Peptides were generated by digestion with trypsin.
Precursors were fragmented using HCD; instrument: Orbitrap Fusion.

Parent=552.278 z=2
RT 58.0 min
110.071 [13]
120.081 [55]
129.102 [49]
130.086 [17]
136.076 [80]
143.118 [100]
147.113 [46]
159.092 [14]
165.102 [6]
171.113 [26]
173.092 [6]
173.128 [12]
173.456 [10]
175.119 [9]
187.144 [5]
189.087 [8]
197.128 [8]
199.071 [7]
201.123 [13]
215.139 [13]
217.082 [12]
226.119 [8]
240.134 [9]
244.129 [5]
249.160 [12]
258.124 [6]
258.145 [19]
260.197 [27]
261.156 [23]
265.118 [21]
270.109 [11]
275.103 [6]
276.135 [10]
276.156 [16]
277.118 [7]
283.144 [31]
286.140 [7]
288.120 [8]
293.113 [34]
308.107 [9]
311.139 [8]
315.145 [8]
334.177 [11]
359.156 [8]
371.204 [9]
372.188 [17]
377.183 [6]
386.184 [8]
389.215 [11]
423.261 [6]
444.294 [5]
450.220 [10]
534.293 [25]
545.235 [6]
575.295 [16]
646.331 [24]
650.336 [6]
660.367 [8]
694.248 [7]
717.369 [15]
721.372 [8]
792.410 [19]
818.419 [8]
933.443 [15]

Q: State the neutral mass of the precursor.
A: (m/z − 1.00728) × 2 = 1102.541 Da.

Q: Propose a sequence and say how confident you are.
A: GIDTAAWQNK (confidence 99%)

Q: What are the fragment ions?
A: y1-H2O 129.102, y1-NH3 130.086, a2 143.118, y1 147.113, W immonium 159.092, b2 171.113, y2-NH3 244.129, a3 258.145, y2 261.156, int DTA-H2O 270.109, b3 286.140, int DTA 288.120, int DTAA 359.156, y3-H2O 371.204, y3-NH3 372.188, int AWQ 386.184, y3 389.215, y4 575.295, y5 646.331, y6 717.369, y7 818.419, y8 933.443

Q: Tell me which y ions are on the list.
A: y1, y2, y3, y4, y5, y6, y7 and y8.